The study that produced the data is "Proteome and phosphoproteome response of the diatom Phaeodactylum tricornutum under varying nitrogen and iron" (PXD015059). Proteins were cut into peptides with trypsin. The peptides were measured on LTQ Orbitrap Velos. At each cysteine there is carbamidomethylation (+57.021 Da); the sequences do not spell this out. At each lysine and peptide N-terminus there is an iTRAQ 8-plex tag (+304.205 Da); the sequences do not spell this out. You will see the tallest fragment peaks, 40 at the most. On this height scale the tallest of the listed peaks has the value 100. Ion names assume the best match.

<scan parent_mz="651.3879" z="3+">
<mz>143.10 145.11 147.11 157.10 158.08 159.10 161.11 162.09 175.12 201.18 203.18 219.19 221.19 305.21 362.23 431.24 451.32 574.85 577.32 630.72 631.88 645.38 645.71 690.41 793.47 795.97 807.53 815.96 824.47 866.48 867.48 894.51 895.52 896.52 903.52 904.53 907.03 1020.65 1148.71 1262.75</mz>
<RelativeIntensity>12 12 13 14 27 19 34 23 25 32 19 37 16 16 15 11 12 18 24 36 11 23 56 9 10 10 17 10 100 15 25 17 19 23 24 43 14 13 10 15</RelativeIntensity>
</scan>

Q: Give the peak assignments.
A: 175.12: y1, 807.53: y4, 1020.65: y6, 1148.71: y8, 574.85: y8(2+), 1262.75: y9, 631.88: y9(2+), 795.97: y12(2+), 362.23: b1, 577.32: b3, 690.41: b4, 645.38: parent-H2O(3+), 645.71: parent-NH3(3+)

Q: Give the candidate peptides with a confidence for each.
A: {"GTNINGANVSIKR": "99%"}

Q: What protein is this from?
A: Gfo/Idh/MocA-like oxidoreductase N-terminal domain-containing protein (PHATRDRAFT_49287, B7GA38), residues 247 to 259; it is shared, with other genes numbering 1.